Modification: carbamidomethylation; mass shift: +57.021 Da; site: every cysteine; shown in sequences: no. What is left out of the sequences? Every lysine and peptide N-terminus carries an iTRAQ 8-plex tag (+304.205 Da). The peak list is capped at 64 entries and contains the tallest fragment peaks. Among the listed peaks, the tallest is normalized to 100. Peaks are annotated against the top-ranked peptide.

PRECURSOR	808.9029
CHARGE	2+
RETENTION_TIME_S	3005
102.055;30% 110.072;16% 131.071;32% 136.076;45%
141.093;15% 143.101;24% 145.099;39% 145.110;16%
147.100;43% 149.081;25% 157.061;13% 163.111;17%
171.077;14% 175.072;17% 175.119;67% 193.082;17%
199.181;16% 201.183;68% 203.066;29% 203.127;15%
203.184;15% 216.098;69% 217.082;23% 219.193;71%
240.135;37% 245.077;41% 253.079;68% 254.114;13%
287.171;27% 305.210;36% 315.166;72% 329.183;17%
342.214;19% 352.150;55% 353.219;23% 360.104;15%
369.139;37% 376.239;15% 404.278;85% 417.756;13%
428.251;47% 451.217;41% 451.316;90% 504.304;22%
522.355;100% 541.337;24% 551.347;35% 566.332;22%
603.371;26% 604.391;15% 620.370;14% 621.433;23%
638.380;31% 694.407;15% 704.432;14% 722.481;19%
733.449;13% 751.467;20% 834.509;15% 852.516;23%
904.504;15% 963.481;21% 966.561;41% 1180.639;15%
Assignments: Imm-E = 102.055; y2-H2O = 175.072; y2 = 193.082; b1 = 404.278; b2 = 551.347; b3-H2O = 620.370; b3 = 638.380; b4-H2O = 733.449; b4 = 751.467; b5-H2O = 834.509; b5 = 852.516; b6 = 966.561; b8 = 1180.639
Peptide: VFSLTNVDEDSS, very high, 99%
PTMs: only the fixed ones
Bonds covered: 8 of 11
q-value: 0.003
Neutral mass: 1615.791 Da
Peptide ends: one end was not made by the enzyme
Residues the ladder does not order: V7-D8, E9-D10

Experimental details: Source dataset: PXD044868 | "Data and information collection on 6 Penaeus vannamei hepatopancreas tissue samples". Source organism: Penaeus vannamei. Sample details: material: hepatopancreas; treatment: white spot syndrome virus infection; time: 12 h post infection. Protease for the digest: trypsin. Measured on Q Exactive HF.